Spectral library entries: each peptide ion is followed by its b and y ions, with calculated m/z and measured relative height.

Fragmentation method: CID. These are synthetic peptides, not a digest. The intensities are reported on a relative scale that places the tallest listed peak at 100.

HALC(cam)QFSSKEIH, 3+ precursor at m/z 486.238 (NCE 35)
156.077;11 = y1
209.103;12 = b2
241.613;4 = b4(2+)
269.161;8 = y2
305.642;4 = b5(2+)
307.169;3 = y5(2+)
322.187;5 = b3
350.685;6 = y6(2+)
379.176;5 = b6(2+)
398.203;6 = y3
422.692;11 = b7(2+)
424.219;11 = y7(2+)
466.208;4 = b8(2+)
482.218;1 = b4
526.298;5 = y4
530.256;2 = b9(2+)
568.264;7 = y9(2+)
594.777;40 = b10(2+)
610.277;22 = b5
613.330;16 = y5
624.806;34 = y10(2+)
651.319;27 = b11(2+)
660.324;33 = y11(2+)
700.362;100 = y6
757.345;8 = b6
844.377;4 = b7
847.431;5 = y7
931.409;2 = b8
975.489;1 = y8
1059.504;1 = b9
1135.520;1 = y9

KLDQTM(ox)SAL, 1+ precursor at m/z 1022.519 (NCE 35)
357.213;5 = b3
437.206;2 = y4
485.272;6 = b4
538.254;2 = y5
586.320;11 = b5
666.313;13 = y6
733.355;12 = b6
781.340;5 = y7
820.387;19 = b7
891.424;100 = b8
894.424;8 = y8

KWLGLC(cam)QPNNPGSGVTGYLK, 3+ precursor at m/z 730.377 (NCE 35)
212.134;1 = y3(2+)
243.147;1 = b4(2+)
260.197;4 = y2
291.168;1 = y5(2+)
315.182;4 = b2
369.213;1 = y7(2+)
379.705;2 = b6(2+)
423.260;4 = y3
428.266;11 = b3
443.734;4 = b7(2+)
480.282;20 = y4
485.287;4 = b4
489.766;77 = y10(2+)
492.260;3 = b8(2+)
546.788;14 = y11(2+)
549.282;11 = b9(2+)
581.329;24 = y5
598.371;64 = b5
606.303;65 = b10(2+)
652.336;83 = y13(2+)
654.830;8 = b11(2+)
680.398;9 = y6
683.340;12 = b12(2+)
716.365;12 = y14(2+)
737.419;24 = y7
755.367;3 = b14(2+)
758.402;18 = b6
796.380;48 = y15(2+)
804.901;8 = b15(2+)
824.451;18 = y8
852.922;6 = y16(2+)
855.425;8 = b16(2+)
881.433;44 = y17(2+)
881.473;44 = y9
883.936;8 = b17(2+)
886.460;50 = b7
937.975;17 = y18(2+)
965.467;7 = b18(2+)
978.525;100 = y10
983.513;1 = b8
1022.009;12 = b19(2+)
1031.015;3 = y19(2+)
1092.568;11 = y11
1097.556;8 = b9
1206.611;1 = y12
1211.599;31 = b10
1303.664;8 = y13
1365.673;1 = b12
1591.753;1 = y15

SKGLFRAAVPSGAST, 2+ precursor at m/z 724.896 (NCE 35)
207.098;1 = y2
216.134;1 = b2
273.156;1 = b3
278.135;1 = y3
335.156;1 = y4
386.240;1 = b4
416.245;1 = b8(2+)
422.188;1 = y5
465.780;1 = b9(2+)
514.306;2 = b10(2+)
519.241;55 = y6
532.280;1 = y11(2+)
533.308;1 = b5
557.822;1 = b11(2+)
586.333;4 = b12(2+)
617.333;1 = y13(2+)
618.309;7 = y7
621.851;30 = b13(2+)
665.367;26 = b14(2+)
681.380;1 = y14(2+)
689.346;3 = y8
689.409;3 = b6
760.384;2 = y9
760.446;2 = b7
831.484;11 = b8
916.485;2 = y10
930.552;100 = b9
1027.605;2 = b10
1063.553;3 = y11
1114.637;2 = b11
1171.658;1 = b12
1176.637;1 = y12
1233.659;5 = y13
1242.695;2 = b13
1329.727;1 = b14

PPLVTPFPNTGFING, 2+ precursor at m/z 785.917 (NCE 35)
303.166;8 = y3
308.197;1 = b3
407.265;23 = b4
450.235;4 = y4
507.256;7 = y5
508.313;41 = b5
605.366;3 = b6
608.304;9 = y6
722.347;12 = y7
752.434;100 = b7
819.400;31 = y8
849.487;3 = b8
963.530;18 = b9
966.468;4 = y9
1063.521;27 = y10
1064.578;35 = b10
1121.599;18 = b11
1164.568;18 = y11
1263.637;3 = y12
1268.667;79 = b12
1376.721;1 = y13
1381.751;41 = b13
1473.774;1 = y14

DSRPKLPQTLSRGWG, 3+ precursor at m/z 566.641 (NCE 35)
180.087;1 = b3(2+)
203.066;1 = b2
238.124;1 = y4(2+)
262.119;2 = y2
319.140;2 = y3
338.182;2 = y6(2+)
349.203;10 = b6(2+)
359.167;11 = b3
397.730;6 = b7(2+)
452.735;13 = y8(2+)
456.220;10 = b4
461.759;15 = b8(2+)
475.241;6 = y4
501.262;100 = y9(2+)
512.283;11 = b9(2+)
557.804;31 = y10(2+)
562.273;10 = y5
584.315;18 = b5
612.341;2 = b11(2+)
670.378;17 = y12(2+)
675.357;40 = y6
690.391;6 = b12(2+)
697.399;71 = b6
718.902;5 = b13(2+)
748.428;13 = y13(2+)
776.405;84 = y7
794.452;1 = b7
811.942;3 = b14(2+)
904.464;14 = y8
922.510;2 = b8
1001.516;14 = y9
1023.558;1 = b9
1114.600;1 = y10
1136.642;1 = b10
1242.695;1 = y11

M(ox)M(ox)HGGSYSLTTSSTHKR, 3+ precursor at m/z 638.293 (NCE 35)
216.572;1 = b3(2+)
245.083;1 = b4(2+)
271.164;1 = y4(2+)
295.078;8 = b2
303.214;6 = y2
314.680;3 = y5(2+)
317.110;1 = b6(2+)
358.196;4 = y6(2+)
408.720;8 = y7(2+)
432.137;6 = b3
440.273;7 = y3
442.157;5 = b8(2+)
459.244;12 = y8(2+)
489.158;4 = b4
498.699;2 = b9(2+)
515.786;7 = y9(2+)
541.320;34 = y4
549.223;13 = b10(2+)
559.302;30 = y10(2+)
599.747;10 = b11(2+)
628.353;94 = y5
643.263;3 = b12(2+)
684.349;5 = y12(2+)
712.860;10 = y13(2+)
715.385;32 = y6
737.303;4 = b14(2+)
741.371;53 = y14(2+)
796.275;7 = b7
805.832;7 = b15(2+)
809.900;100 = y15(2+)
816.432;31 = y7
869.880;19 = b16(2+)
883.307;16 = b8
883.418;16 = y16(2+)
917.480;21 = y8
996.391;6 = b9
1030.564;4 = y9
1097.439;2 = b10
1117.596;11 = y10
1198.487;1 = b11
1280.659;1 = y11
1285.519;1 = b12
1367.691;1 = y12

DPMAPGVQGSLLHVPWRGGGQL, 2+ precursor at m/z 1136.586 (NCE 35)
344.127;1 = b3
415.165;1 = b4
512.217;1 = b5
569.239;1 = b6
587.326;1 = y6
610.338;1 = y11(2+)
666.880;1 = y12(2+)
668.307;1 = b7
710.396;1 = y13(2+)
738.907;1 = y14(2+)
750.387;1 = b15(2+)
773.405;1 = y7
796.366;1 = b8
802.936;1 = y15(2+)
852.471;1 = y16(2+)
853.387;1 = b9
870.458;36 = y8
880.981;1 = y17(2+)
921.478;2 = b17(2+)
929.508;28 = y18(2+)
940.419;1 = b10
949.988;1 = b18(2+)
965.026;18 = y19(2+)
969.526;7 = y9
978.499;1 = b19(2+)
1030.547;7 = y20(2+)
1053.503;1 = b11
1071.039;5 = b21(2+)
1079.073;100 = y21(2+)
1106.585;6 = y10
1166.587;1 = b12
1219.669;3 = y11
1303.646;4 = b13
1332.754;1 = y12
1402.715;13 = b14
1419.786;1 = y13
1476.807;3 = y14
1499.767;1 = b15
1604.866;2 = y15
1685.847;1 = b16
1703.934;1 = y16
1760.955;1 = y17
1841.948;1 = b17
1858.008;3 = y18
1898.969;1 = b18
1929.045;1 = y19
1955.991;1 = b19

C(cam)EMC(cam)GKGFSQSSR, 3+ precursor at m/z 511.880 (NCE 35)
175.095;1 = y3(2+)
175.119;1 = y1
239.124;1 = y4(2+)
262.151;9 = y2
282.640;2 = y5(2+)
290.081;14 = b2
349.183;7 = y3
356.175;1 = y6(2+)
383.638;1 = b6(2+)
384.685;4 = y7(2+)
412.148;2 = b7(2+)
421.121;7 = b3
448.733;15 = y8(2+)
477.242;29 = y4
477.244;29 = y9(2+)
485.683;4 = b8(2+)
529.199;1 = b9(2+)
557.259;36 = y10(2+)
564.274;14 = y5
581.152;2 = b4
593.228;2 = b10(2+)
622.779;100 = y11(2+)
636.744;2 = b11(2+)
638.173;2 = b5
680.260;1 = b12(2+)
687.300;9 = y12(2+)
711.342;2 = y6
766.268;1 = b6
768.363;10 = y7
823.290;1 = b7
896.458;5 = y8
953.480;2 = y9
970.358;1 = b8
1057.390;1 = b9
1113.511;1 = y10
1185.449;1 = b10

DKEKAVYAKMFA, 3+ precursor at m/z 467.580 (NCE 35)
187.090;12 = b3(2+)
237.123;15 = y2
244.129;8 = b2
248.633;1 = y4(2+)
251.137;8 = b4(2+)
284.152;3 = y5(2+)
286.656;6 = b5(2+)
336.190;39 = b6(2+)
365.683;26 = y6(2+)
368.164;11 = y3
373.172;17 = b3
415.217;14 = y7(2+)
417.721;18 = b7(2+)
453.240;9 = b8(2+)
496.259;29 = y4
501.267;20 = b4
514.784;7 = y9(2+)
517.287;13 = b9(2+)
567.296;89 = y5
572.304;14 = b5
579.305;49 = y10(2+)
582.808;20 = b10(2+)
643.352;8 = y11(2+)
656.342;65 = b11(2+)
671.372;22 = b6
730.359;100 = y6
829.428;7 = y7
834.436;3 = b7
900.465;5 = y8
905.473;4 = b8
1028.560;1 = y9
1033.568;1 = b9
1164.608;1 = b10

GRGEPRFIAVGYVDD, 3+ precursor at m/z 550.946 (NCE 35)
200.601;1 = b4(2+)
214.130;1 = b2
249.072;15 = y2
249.127;15 = b5(2+)
271.151;1 = b3
327.178;1 = b6(2+)
348.140;7 = y3
400.194;1 = b4
457.254;5 = b8(2+)
492.772;12 = b9(2+)
497.247;2 = b5
511.203;1 = y4
542.307;15 = b10(2+)
568.225;5 = y5
570.817;5 = b11(2+)
577.796;1 = y10(2+)
626.322;1 = y11(2+)
652.349;31 = b12(2+)
667.293;4 = y6
690.843;1 = y12(2+)
701.883;100 = b13(2+)
738.330;2 = y7
759.397;43 = b14(2+)
797.405;1 = y14(2+)
800.416;1 = b7
851.415;1 = y8
998.483;1 = y9

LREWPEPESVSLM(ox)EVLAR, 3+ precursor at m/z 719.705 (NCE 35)
246.156;28 = y2
270.192;1 = b2
293.161;1 = b4(2+)
294.179;1 = y5(2+)
341.687;1 = b5(2+)
359.240;36 = y3
367.697;5 = y6(2+)
399.235;1 = b3
406.208;4 = b6(2+)
424.239;9 = y7(2+)
454.735;5 = b7(2+)
458.309;19 = y4
467.755;19 = y8(2+)
517.289;9 = y9(2+)
519.256;7 = b8(2+)
560.805;11 = y10(2+)
562.772;20 = b9(2+)
585.314;12 = b4
587.351;28 = y5
612.306;45 = b10(2+)
625.326;1 = y11(2+)
655.822;40 = b11(2+)
673.853;72 = y12(2+)
682.367;4 = b5
712.364;11 = b12(2+)
734.387;57 = y6
738.374;2 = y13(2+)
785.882;29 = b13(2+)
786.901;27 = y14(2+)
811.410;49 = b6
847.471;27 = y7
850.403;26 = b14(2+)
899.938;90 = b15(2+)
908.462;1 = b7
934.503;100 = y8
944.461;1 = y16(2+)
1022.512;4 = y17(2+)
1033.571;10 = y9
1037.505;12 = b8
1120.603;7 = y10
1124.537;8 = b9
1223.605;14 = b10
1249.646;1 = y11
1310.638;4 = b11
1346.698;3 = y12
1423.722;1 = b12
1475.741;1 = y13
1570.757;1 = b13